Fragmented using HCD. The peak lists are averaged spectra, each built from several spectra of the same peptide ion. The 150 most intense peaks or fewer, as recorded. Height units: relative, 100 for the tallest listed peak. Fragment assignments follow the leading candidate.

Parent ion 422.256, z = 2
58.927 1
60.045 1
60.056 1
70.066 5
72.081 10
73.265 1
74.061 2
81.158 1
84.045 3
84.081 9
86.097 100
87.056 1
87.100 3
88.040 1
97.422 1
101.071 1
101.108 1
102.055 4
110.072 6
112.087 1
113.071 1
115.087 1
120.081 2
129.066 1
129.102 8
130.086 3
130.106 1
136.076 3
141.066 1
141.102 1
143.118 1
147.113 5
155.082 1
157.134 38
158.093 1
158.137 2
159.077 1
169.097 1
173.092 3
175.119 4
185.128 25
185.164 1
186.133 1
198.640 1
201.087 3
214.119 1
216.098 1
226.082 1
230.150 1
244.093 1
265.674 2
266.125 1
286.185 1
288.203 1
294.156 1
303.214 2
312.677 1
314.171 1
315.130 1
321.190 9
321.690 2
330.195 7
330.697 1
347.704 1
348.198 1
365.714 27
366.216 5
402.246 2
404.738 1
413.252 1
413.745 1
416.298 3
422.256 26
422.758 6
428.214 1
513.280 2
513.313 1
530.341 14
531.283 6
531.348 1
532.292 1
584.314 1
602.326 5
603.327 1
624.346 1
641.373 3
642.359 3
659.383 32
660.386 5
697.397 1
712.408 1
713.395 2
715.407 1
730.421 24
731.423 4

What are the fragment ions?
* 84.05 = immonium E-H2O
* 84.08 = immonium K-NH3
* 86.10 = immonium L/I
* 87.06 = immonium N
* 87.10 = immonium L/I+i
* 101.11 = immonium K
* 102.06 = immonium E
* 112.09 = immonium R-NH3
* 129.10 = y1-H2O
* 130.09 = y1-NH3
* 130.11 = y1-H2O+i
* 147.11 = y1
* 157.13 = a2
* 158.14 = a2+i
* 173.09 = AE-CO internal
* 185.13 = b2
* 186.13 = b2+i
* 201.09 = AE internal
* 216.10 = EN-CO internal
* 226.08 = EN-H2O internal
* 244.09 = EN internal
* 265.67 = y4²⁺
* 303.21 = y2
* 314.17 = b3
* 315.13 = AEN internal
* 321.19 = y5-H2O²⁺
* 321.69 = y5-H2O²⁺+i
* 330.20 = y5²⁺
* 330.70 = y5²⁺+i
* 365.71 = y6²⁺
* 366.22 = y6²⁺+i
* 413.25 = precursor-H2O²⁺
* 413.75 = precursor-NH3²⁺
* 416.30 = y3
* 422.26 = precursor²⁺
* 422.76 = precursor²⁺+i
* 428.21 = b4
* 513.28 = ENLR internal
* 513.31 = y4-NH3
* 530.34 = y4
* 531.35 = y4+i
* 641.37 = y5-H2O
* 642.36 = y5-NH3
* 659.38 = y5
* 660.39 = y5+i
* 697.40 = b6
* 712.41 = y6-H2O
* 713.40 = y6-NH3
* 730.42 = y6
* 731.42 = y6+i

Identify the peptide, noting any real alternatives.
LAENLRK [0.99]

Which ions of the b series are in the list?
b2, b3, b4 and b6.

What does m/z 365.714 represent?
m/z 365.714 is due to y6²⁺, that is, the last 6 residues (AENLRK), charge 2+.

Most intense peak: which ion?
Peak m/z 86.097 -> immonium L/I: the immonium ion of leucine or isoleucine.